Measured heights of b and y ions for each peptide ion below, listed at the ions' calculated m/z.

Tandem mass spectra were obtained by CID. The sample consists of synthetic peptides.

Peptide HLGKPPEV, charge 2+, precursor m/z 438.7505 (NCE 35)
Mz 247.129 Int 1 = y2+
Mz 251.150 Int 81 = b2+
Mz 267.163 Int 2 = b5++
Mz 285.168 Int 1 = y5++
Mz 308.172 Int 2 = b3+
Mz 313.679 Int 1 = y6++
Mz 315.690 Int 5 = b6++
Mz 344.182 Int 11 = y3+
Mz 370.221 Int 2 = y7++
Mz 380.211 Int 43 = b7++
Mz 441.234 Int 15 = y4+
Mz 533.319 Int 1 = b5+
Mz 569.329 Int 2 = y5+
Mz 626.351 Int 100 = y6+
Mz 630.372 Int 1 = b6+
Mz 739.435 Int 33 = y7+
Mz 759.415 Int 2 = b7+

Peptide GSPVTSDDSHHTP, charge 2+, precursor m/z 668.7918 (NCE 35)
Mz 217.118 Int 2 = y2+
Mz 242.114 Int 2 = b3+
Mz 341.182 Int 3 = b4+
Mz 347.151 Int 1 = y6++
Mz 354.177 Int 2 = y3+
Mz 442.230 Int 3 = b5+
Mz 448.181 Int 1 = y8++
Mz 491.236 Int 1 = y4+
Mz 492.207 Int 1 = b10++
Mz 498.704 Int 4 = y9++
Mz 529.262 Int 1 = b6+
Mz 548.239 Int 3 = y10++
Mz 560.736 Int 5 = b11++
Mz 578.268 Int 3 = y5+
Mz 596.765 Int 73 = y11++
Mz 611.260 Int 100 = b12++
Mz 644.289 Int 4 = b7+
Mz 693.295 Int 4 = y6+
Mz 759.316 Int 2 = b8+
Mz 808.322 Int 4 = y7+
Mz 846.348 Int 2 = b9+
Mz 895.354 Int 11 = y8+
Mz 983.406 Int 3 = b10+
Mz 996.402 Int 18 = y9+
Mz 1095.470 Int 1 = y10+
Mz 1120.465 Int 3 = b11+
Mz 1192.523 Int 1 = y11+
Mz 1221.513 Int 2 = b12+

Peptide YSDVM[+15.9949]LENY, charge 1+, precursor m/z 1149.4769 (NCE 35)
Mz 366.130 Int 2 = b3+
Mz 425.167 Int 2 = y3+
Mz 465.198 Int 2 = b4+
Mz 538.251 Int 4 = y4+
Mz 612.233 Int 26 = b5+
Mz 685.286 Int 26 = y5+
Mz 725.317 Int 40 = b6+
Mz 784.355 Int 5 = y6+
Mz 854.360 Int 100 = b7+
Mz 899.382 Int 2 = y7+
Mz 968.403 Int 91 = b8+
Mz 986.414 Int 10 = y8+

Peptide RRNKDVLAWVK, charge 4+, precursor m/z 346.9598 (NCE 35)
Mz 123.594 Int 1 = y2++
Mz 143.089 Int 1 = b3+++
Mz 147.113 Int 11 = y1+
Mz 157.108 Int 3 = b2++
Mz 185.787 Int 1 = b4+++
Mz 214.130 Int 1 = b3++
Mz 216.634 Int 9 = y3++
Mz 224.130 Int 8 = b5+++
Mz 246.181 Int 27 = y2+
Mz 252.152 Int 16 = y4++
Mz 257.152 Int 6 = b6+++
Mz 278.177 Int 3 = b4++
Mz 294.847 Int 67 = b7+++
Mz 308.694 Int 7 = y5++
Mz 313.210 Int 1 = b2+
Mz 318.526 Int 39 = b8+++
Mz 335.691 Int 24 = b5++
Mz 358.210 Int 1 = y9+++
Mz 358.229 Int 1 = y6++
Mz 380.553 Int 15 = b9+++
Mz 385.225 Int 24 = b6++
Mz 410.244 Int 2 = y10+++
Mz 413.575 Int 4 = b10+++
Mz 415.742 Int 2 = y7++
Mz 432.261 Int 64 = y3+
Mz 441.767 Int 27 = b7++
Mz 477.286 Int 35 = b8++
Mz 503.298 Int 100 = y4+
Mz 555.347 Int 3 = b4+
Mz 570.325 Int 14 = b9++
Mz 616.382 Int 5 = y5+
Mz 715.450 Int 1 = y6+
Mz 830.477 Int 1 = y7+

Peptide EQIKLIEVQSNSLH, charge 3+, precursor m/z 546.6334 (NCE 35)
Mz 156.077 Int 1 = y1+
Mz 258.108 Int 2 = b2+
Mz 269.161 Int 2 = y2+
Mz 279.138 Int 3 = y5++
Mz 306.689 Int 1 = b5++
Mz 343.167 Int 14 = y6++
Mz 356.193 Int 11 = y3+
Mz 363.231 Int 1 = b6++
Mz 371.193 Int 2 = b3+
Mz 392.701 Int 28 = y7++
Mz 427.753 Int 3 = b7++
Mz 457.222 Int 27 = y8++
Mz 470.236 Int 27 = y4+
Mz 477.287 Int 12 = b8++
Mz 499.287 Int 1 = b4+
Mz 513.764 Int 12 = y9++
Mz 541.316 Int 1 = b9++
Mz 557.268 Int 100 = y5+
Mz 570.306 Int 6 = y10++
Mz 584.832 Int 5 = b10++
Mz 612.372 Int 2 = b5+
Mz 634.354 Int 14 = y11++
Mz 641.854 Int 2 = b11++
Mz 685.326 Int 60 = y6+
Mz 685.370 Int 60 = b12++
Mz 690.896 Int 27 = y12++
Mz 725.456 Int 4 = b6+
Mz 754.925 Int 1 = y13++
Mz 784.395 Int 12 = y7+
Mz 854.498 Int 10 = b7+
Mz 913.437 Int 7 = y8+
Mz 953.567 Int 4 = b8+
Mz 1026.521 Int 1 = y9+
Mz 1081.625 Int 1 = b9+